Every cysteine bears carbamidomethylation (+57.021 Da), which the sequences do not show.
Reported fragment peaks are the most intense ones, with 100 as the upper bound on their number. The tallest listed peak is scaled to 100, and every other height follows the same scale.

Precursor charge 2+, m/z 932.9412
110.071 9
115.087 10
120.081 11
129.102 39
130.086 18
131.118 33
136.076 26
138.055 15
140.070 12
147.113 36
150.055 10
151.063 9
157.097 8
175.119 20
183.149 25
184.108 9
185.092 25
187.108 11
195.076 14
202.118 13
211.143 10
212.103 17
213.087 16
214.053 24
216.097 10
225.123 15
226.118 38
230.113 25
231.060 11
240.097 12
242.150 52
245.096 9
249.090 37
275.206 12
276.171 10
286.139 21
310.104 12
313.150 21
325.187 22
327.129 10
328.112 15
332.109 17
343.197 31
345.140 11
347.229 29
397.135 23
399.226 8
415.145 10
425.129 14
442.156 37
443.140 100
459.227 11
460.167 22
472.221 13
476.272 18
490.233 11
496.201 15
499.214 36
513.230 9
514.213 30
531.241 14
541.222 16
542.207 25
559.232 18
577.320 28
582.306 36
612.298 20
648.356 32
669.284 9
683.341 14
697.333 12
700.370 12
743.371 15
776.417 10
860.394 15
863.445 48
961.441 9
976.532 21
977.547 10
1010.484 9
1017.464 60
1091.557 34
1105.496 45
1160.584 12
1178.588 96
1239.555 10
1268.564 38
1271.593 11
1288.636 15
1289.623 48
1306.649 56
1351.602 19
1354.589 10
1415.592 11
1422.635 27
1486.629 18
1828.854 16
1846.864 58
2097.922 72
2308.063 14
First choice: QTDDVQSDLSQATESLK, 99%
Molecular formula: C75H125N21O34
Error: -1.0 ppm
Share of listed intensity explained: 41%
Source protein: Ubiquitin-like protein ATG12 (LOC118264464, A0A2H1VRJ5)
Position in protein: 6-22
Neutral mass: 1863.868 Da
Fragment matches:
129.102	y1-H2O
130.086	y1-NH3
147.113	y1
202.118	a2
212.103	b2-H2O
213.087	b2-NH3
230.113	b2
327.129	b3-H2O
328.112	b3-NH3
332.109	int. TDD
345.140	b3
347.229	y3
442.156	b4-H2O
443.140	b4-NH3
460.167	b4
476.272	y4
531.241	a5
541.222	b5-H2O
542.207	b5-NH3
559.232	b5
577.320	y5
648.356	y6
669.284	b6-H2O
776.417	y7
860.394	y16-NH3++
863.445	y8
976.532	y9
1091.557	y10
1160.584	y11-H2O
1178.588	y11
1288.636	y12-H2O
1289.623	y12-NH3
1306.649	y12

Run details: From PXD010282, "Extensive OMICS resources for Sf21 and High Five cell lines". Species in the dataset: Spodoptera frugiperda and Trichoplusia ni. The digestion used trypsin. The software merged each recognised isotope cluster into one peak at charge 1.